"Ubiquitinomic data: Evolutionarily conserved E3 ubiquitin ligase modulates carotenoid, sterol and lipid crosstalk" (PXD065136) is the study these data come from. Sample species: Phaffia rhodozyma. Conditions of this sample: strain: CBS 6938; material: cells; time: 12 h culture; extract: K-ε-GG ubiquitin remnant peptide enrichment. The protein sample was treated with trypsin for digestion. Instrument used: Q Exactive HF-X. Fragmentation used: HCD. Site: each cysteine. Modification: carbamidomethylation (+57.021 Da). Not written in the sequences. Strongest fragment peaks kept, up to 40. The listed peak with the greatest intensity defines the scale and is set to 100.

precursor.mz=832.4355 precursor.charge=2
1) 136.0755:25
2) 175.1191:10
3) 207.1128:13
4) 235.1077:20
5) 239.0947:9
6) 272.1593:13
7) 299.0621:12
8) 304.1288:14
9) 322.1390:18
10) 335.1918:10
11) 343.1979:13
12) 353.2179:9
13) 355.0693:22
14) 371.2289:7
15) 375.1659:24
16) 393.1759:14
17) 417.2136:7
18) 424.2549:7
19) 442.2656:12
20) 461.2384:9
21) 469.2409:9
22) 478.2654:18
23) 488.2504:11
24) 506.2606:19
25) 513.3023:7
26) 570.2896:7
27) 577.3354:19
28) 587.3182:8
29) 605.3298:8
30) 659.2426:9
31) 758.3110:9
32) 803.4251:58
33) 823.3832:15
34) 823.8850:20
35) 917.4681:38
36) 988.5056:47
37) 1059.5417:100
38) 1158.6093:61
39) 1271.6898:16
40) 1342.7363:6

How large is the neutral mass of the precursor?
Neutral mass = 2 × (m/z − 1.00728) = 1662.856 Da.

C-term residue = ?
K (lysine).

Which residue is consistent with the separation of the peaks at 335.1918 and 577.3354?
Between the peaks lies a gap of 242.1436, matching lysine (K) with a diglycine remnant of ubiquitin, for which the residue mass is 242.1379.

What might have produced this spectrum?
YASALVAANPEK(gg)TSK 0.99

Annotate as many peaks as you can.
| m/z | ion |
|---|---|
| 335.1918 | y3 |
| 577.3354 | y4 |
| 803.4251 | y6 |
| 917.4681 | y7 |
| 988.5056 | y8 |
| 1059.5417 | y9 |
| 1158.6093 | y10 |
| 1271.6898 | y11 |
| 1342.7363 | y12 |
| 235.1077 | b2 |
| 322.1390 | b3 |
| 393.1759 | b4 |
| 506.2606 | b5 |
| 605.3298 | b6 |
| 304.1288 | b3-H2O |
| 375.1659 | b4-H2O |
| 488.2504 | b5-H2O |
| 587.3182 | b6-H2O |
| 207.1128 | a2 |
| 478.2654 | a5 |
| 272.1593 | int(SAL) |
| 343.1979 | int(ASAL) |
| 371.2289 | int(SALV) |
| 469.2409 | int(PEK(gg)) |
| 570.2896 | int(PEK(gg)T) |
| 136.0755 | Y immonium |

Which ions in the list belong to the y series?
y3, y4, y6, y7, y8, y9, y10, y11 and y12.

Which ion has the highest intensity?
m/z 1059.5417 is labelled y9, which refers to the last 9 residues (AANPEKTSK), charge 1+.